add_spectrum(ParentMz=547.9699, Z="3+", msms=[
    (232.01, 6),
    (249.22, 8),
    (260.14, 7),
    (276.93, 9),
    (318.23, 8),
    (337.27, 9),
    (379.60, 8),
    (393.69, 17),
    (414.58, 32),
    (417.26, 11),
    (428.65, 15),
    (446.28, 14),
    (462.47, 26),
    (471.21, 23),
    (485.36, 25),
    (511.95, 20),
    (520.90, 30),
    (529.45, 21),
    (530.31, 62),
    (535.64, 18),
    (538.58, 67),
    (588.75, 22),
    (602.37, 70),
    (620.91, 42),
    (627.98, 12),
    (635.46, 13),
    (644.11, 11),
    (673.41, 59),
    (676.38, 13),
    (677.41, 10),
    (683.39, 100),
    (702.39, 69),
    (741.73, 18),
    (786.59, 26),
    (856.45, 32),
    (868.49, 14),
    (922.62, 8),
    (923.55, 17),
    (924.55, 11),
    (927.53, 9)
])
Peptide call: YIGGHNDVLAGVVTVK
Assignment confidence: high
Monoisotopic mass: 1640.8886 Da
Share of listed intensity explained: 44%
Cleavages seen: 6 of 15
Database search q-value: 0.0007
Order taken from the database: Y1-I2, G3-D7, G11-V12, V13-K16
Explained peaks: {"a(2)": 249.22, "b(2)-17": 260.14, "y(7)(2+)": 337.27, "b(7)(2+)": 379.60, "y(8)(2+)": 393.69, "b(8)(2+)": 428.65, "y(4)": 446.28, "b(9)(2+)": 485.36, "b(10)-18(2+)": 511.95, "b(10)(2+)": 520.90, "y(6)": 602.37, "y(7)": 673.41, "y(14)(2+)": 683.39, "y(8)": 786.59, "b(8)": 856.45}

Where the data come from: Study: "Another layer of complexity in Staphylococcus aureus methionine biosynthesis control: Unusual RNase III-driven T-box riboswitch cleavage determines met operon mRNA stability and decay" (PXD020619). The material is from Staphylococcus aureus subsp. aureus str. Newman. Conditions of this sample: strain: Newman; material: cells; medium: chemically defined medium without methionine; treatment: methionine addition after methionine deprivation; dose: 10 mM methionine. Cleaved with trypsin. Low-resolution MS/MS; allow 0.5 m/z on fragment masses.